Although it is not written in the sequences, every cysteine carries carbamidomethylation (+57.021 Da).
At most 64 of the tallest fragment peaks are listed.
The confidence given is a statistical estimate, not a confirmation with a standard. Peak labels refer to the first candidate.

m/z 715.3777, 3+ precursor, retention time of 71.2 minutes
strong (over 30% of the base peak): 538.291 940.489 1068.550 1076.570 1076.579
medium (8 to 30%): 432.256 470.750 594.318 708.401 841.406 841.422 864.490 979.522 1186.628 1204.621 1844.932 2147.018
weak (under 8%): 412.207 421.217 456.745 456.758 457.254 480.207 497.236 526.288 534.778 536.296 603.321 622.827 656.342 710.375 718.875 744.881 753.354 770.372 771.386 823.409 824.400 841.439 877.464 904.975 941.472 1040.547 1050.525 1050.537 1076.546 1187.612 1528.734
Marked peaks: 432.26 is y4, 708.40 is y6, 864.49 is y8, 979.52 is y9, 1076.57 is y10, 1204.62 is y11, 744.88 is y14^2, 656.34 is b5, 770.37 is b6, 841.42 is b7, 421.22 is b7^2, 940.49 is b8, 470.75 is b8^2, 1068.55 is b9, 534.78 is b9^2, 718.88 is b13^2, 1186.63 is y11-18, 1187.61 is y11-17, 594.32 is y11-17^2, 753.35 is b6-17, 823.41 is b7-18, 824.40 is b7-17, 412.21 is b7-18^2, 1050.54 is b9-18, 1040.55 is a9
Putative IDs:
1. EYIHINAVQPN[Deamidated]GVLYGVTR | 99%
Chemical formula: C97H150N26O29
Calculated mass: 2143.1062 Da
Precursor error: +2.4 ppm
Share of listed intensity explained: 54%
Bond coverage: 9 of 18
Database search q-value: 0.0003
Observed mass: 2143.111 Da

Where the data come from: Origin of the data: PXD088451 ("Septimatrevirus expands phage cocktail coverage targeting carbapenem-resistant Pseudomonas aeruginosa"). Septimatrevirus and Pbunavirus phages were isolated and characterized for host range against carbapenem-resistant Pseudomonas aeruginosa, cytotoxicity and cocktail stability. Proteomics was used to characterize a purified phage preparation (virion proteins); a single run is deposited. Proteins extracted in SDT buffer at 95°C, FASP digestion with trypsin, peptides extracted with formic acid/acetonitrile into PEG-preloaded vials; nanoLC (RSLC, 2-column, 108 min) DDA on timsTOF HT. Digestion was done with trypsin. Note that the instrument was timsTOF HT.